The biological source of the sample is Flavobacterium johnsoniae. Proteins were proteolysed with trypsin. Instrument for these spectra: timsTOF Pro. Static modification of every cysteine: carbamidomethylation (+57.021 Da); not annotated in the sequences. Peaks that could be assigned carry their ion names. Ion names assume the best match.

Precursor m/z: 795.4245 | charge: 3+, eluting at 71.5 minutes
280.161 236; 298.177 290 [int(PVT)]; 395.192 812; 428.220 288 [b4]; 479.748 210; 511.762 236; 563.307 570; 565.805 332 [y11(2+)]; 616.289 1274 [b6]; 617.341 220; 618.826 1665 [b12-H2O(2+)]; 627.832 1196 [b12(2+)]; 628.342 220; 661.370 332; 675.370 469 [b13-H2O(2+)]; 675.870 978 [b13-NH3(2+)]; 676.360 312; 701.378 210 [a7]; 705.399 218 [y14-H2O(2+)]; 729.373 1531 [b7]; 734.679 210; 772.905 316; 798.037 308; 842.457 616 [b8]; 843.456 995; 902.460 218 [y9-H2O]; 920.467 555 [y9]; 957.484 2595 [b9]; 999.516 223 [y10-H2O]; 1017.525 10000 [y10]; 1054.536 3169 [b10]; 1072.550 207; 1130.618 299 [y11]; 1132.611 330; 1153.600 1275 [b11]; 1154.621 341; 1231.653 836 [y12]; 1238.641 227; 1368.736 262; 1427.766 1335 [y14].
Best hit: RAEAGMIIDPVTLPTNSTIADAK
How sure: 90%
Elemental formula: C102H174N28O35S; Precursor error: +4.2 ppm; Matched intensity: 82%; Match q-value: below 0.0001; Protein's organism: Flavobacterium johnsoniae; Neutral mass: 2383.252 Da; Order not shown by the fragments: R1-A4, G5-M6, T15-K23